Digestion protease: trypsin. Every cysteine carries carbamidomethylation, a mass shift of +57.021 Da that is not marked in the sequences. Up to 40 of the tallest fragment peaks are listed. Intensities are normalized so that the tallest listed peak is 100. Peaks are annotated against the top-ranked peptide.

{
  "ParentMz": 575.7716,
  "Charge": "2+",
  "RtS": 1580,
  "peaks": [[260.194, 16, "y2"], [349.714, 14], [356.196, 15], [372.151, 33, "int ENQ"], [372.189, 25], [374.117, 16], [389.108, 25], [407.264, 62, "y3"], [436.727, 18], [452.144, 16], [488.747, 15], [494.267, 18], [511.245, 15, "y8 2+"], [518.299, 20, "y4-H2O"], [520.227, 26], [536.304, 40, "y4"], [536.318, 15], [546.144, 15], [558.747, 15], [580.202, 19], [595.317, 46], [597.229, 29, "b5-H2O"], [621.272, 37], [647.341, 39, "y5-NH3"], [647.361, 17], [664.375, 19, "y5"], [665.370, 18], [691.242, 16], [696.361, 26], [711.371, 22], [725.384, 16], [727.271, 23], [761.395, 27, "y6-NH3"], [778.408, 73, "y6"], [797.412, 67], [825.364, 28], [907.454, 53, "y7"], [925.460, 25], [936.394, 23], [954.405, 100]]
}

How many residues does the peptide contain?
9 amino acid residues.

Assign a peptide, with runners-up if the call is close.
ENENQEFLK 99%

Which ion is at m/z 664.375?
mz=664.375; ion=y5; description=the last 5 residues (QEFLK), charge 1+

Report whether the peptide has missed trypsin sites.
The peptide contains none.

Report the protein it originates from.
Nestin (NES, P48681), residues 800 to 808.

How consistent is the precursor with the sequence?
The theoretical m/z is 575.7724, which gives an error of -1.4 ppm.